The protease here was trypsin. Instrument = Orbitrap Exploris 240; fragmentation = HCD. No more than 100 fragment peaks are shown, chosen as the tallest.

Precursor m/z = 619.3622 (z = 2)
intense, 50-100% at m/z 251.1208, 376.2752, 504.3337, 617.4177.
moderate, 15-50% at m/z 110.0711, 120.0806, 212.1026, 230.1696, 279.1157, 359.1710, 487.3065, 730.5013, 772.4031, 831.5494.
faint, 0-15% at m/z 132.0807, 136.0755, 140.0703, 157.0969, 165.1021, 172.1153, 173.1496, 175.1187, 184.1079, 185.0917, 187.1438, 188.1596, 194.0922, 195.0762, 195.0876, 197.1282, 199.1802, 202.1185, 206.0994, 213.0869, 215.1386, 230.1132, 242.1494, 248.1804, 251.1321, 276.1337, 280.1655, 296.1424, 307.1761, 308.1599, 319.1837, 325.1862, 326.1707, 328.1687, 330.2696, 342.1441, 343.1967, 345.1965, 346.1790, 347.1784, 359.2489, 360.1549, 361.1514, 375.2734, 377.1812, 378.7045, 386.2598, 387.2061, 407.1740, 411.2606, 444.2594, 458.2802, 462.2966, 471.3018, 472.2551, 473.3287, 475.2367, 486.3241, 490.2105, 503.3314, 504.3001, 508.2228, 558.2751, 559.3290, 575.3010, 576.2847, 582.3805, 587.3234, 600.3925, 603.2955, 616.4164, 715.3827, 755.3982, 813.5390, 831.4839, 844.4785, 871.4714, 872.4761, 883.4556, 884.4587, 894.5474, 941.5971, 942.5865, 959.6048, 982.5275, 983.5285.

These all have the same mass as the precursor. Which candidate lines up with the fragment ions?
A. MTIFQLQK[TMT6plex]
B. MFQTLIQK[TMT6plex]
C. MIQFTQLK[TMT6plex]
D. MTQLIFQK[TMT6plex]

Answer: B
Matching the b and y ions to the spectrum gives 4 for A, 9 for B, 2 for C and 4 for D.

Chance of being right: 0.99
Annotated peaks:
* 504.3337 = y2
* 617.4177 = y3
* 376.2752 = y1
* 251.1208 = a2
* 230.1696 = whole tag
* 730.5013 = y4
* 831.5494 = y5
* 120.0806 = F immonium
* 212.1026 = internal QT-H2O
* 487.3065 = y2-NH3
* 279.1157 = b2
* 359.1710 = internal FQT-H2O
* 276.1337 = internal FQ
* 490.2105 = b4-H2O
* 407.1740 = b3
* 230.1132 = internal QT
* 486.3241 = y2-H2O
* 325.1862 = internal QTL-H2O
* 215.1386 = internal TL
* 508.2228 = b4
* 942.5865 = y6-NH3
* 187.1438 = internal TL-CO
* 377.1812 = internal FQT
* 959.6048 = y6
* 202.1185 = internal QT-CO
* 471.3018 = y6-H2O++
* 603.2955 = b5-H2O
* 941.5971 = y6-H2O
* 343.1967 = internal QTL
* 813.5390 = y5-H2O
* 197.1282 = internal TL-H2O
* 359.2489 = y1-NH3
* 242.1494 = internal IQ
* 600.3925 = y3-NH3